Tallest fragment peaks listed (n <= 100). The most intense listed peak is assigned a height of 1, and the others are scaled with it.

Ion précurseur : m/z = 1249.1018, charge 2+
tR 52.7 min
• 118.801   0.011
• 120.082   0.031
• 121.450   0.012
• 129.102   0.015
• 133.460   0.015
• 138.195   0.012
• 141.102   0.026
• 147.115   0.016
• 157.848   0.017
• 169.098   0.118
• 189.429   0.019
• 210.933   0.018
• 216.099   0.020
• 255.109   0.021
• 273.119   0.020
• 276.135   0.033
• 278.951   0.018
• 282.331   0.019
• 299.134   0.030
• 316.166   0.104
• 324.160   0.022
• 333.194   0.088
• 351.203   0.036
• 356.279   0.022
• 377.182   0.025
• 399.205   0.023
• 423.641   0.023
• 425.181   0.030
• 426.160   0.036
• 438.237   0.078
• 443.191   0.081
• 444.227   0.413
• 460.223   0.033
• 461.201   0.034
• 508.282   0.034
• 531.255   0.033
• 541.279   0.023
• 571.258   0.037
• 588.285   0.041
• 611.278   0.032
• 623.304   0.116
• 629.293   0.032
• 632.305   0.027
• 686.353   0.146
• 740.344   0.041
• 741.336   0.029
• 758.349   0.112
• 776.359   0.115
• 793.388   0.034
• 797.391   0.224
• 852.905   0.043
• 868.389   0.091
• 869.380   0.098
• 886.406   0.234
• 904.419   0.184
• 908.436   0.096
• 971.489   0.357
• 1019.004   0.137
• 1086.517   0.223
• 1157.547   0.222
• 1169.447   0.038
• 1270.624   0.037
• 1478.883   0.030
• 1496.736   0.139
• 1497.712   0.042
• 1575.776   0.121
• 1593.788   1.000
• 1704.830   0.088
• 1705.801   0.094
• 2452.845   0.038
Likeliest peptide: TSQGSPAFQPPEIAN(deam)GLDTFSGFK
ID confidence: secure
Modified residues: deamidation on N15
Monoisotopic mass: 2496.1809 Da
Error: +3.3 ppm
Species: Homo sapiens
Observed mass: 2496.189 Da
Stretches of unproven order: T1-S5, P6-A7, P11-E12, G16-D18, T19-F20, G22-F23
Assignments:
imm(F): 120.082
y(1)-H2O: 129.102
internal PA-CO: 141.102
y(1): 147.115
internal PA: 169.098
internal SQ: 216.099
internal SQG-H2O: 255.109
internal SQG: 273.119
internal FQ: 276.135
b(3)-H2O: 299.134
internal PAF: 316.166
y(3)-H2O: 333.194
y(3): 351.203
y(4): 438.237
b(5)-H2O: 443.191
internal PAFQ: 444.227
b(5): 461.201
internal PPEIA: 508.282
internal PAFQP: 541.279
b(7)-H2O: 611.278
internal PPEIAN(deam): 623.304
b(7): 629.293
y(6): 686.353
b(8)-H2O: 758.349
b(8): 776.359
y(15)++: 797.391
y(16)-NH3++: 852.905
b(9)-H2O: 886.406
b(9): 904.419
y(9): 971.489
y(19)++: 1019.004
y(10): 1086.517
y(11): 1157.547
y(12): 1270.624
y(14): 1496.736
y(15)-H2O: 1575.776
y(15): 1593.788
y(16)-NH3: 1704.830

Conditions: The sample was obtained from Homo sapiens. Enzyme used for proteolysis: trypsin. MS/MS fragmentation: HCD.